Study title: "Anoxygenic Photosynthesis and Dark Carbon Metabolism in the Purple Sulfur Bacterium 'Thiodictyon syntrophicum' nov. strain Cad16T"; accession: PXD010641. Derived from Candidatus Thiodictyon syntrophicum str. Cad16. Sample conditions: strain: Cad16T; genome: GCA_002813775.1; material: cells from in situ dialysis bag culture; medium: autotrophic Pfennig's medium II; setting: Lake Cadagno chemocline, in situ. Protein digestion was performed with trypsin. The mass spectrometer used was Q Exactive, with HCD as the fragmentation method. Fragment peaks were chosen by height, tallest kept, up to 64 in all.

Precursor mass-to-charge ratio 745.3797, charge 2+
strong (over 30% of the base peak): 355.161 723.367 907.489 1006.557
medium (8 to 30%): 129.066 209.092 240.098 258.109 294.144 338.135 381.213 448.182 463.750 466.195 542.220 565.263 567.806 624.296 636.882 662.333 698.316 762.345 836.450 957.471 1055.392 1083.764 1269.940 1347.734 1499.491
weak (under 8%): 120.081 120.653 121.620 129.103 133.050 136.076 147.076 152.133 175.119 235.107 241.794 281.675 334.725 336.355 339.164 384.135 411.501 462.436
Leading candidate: EPEQVALVENYAK
Estimated confidence: 99%
Chemical formula: C66H104N16O23; Calculated mass: 1488.7460 Da; Precursor mass error: -0.8 ppm; Explained intensity: 63%; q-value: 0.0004; Protein: aconitate hydratase (THSYN_26575, A0A2K8UGA2); Taxon: Candidatus Thiodictyon; Measured neutral mass: 1488.745 Da; Residues whose order the peaks leave open: E1-E3, E9-N10, Y11-K13
Ion assignments:
y1-H2O 129.10
Y immonium 136.08
b2-H2O 209.09
int(YA) 235.11
int(EQ-H2O) 240.10
int(EQ) 258.11
b3-H2O 338.14
int(PEQ) 355.16
y3 381.21
b4-H2O 466.20
b5-H2O 565.26
y10++ 567.81
y5 624.30
y6 723.37
y7 836.45
y8 907.49
y9 1006.56